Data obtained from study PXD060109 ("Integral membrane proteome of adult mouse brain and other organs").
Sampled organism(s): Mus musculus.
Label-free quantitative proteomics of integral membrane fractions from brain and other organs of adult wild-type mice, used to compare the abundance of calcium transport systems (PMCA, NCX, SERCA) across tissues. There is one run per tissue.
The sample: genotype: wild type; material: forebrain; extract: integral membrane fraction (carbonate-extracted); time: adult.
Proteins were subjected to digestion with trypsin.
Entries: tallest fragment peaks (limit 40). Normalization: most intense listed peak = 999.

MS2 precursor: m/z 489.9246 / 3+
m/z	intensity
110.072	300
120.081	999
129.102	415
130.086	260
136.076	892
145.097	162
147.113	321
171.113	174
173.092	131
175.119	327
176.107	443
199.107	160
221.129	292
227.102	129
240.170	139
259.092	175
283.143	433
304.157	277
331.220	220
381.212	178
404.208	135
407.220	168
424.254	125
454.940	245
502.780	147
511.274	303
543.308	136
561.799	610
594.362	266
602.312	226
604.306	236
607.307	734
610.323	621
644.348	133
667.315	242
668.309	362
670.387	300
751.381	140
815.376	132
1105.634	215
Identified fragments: 175.119 y1; 331.220 y2; 644.348 y5; 404.208 y6(2+); 511.274 y8(2+); 561.799 y9(2+); 610.323 y10(2+); 407.220 y10(3+); 221.129 a2; 120.081 immonium F; 136.076 immonium Y
Peptide candidates:
#1 FTPTTIYPTDRR - very high
Modifications: none
Precursor mass error: +0.1 ppm
Source protein: Apical junction component 1 homolog (Ajm1, A2AJA9)
Protein positions: 932-943
Measured neutral mass: 1466.752 Da
Order not shown by the fragments: F1-T2, T5-I6, P8-D10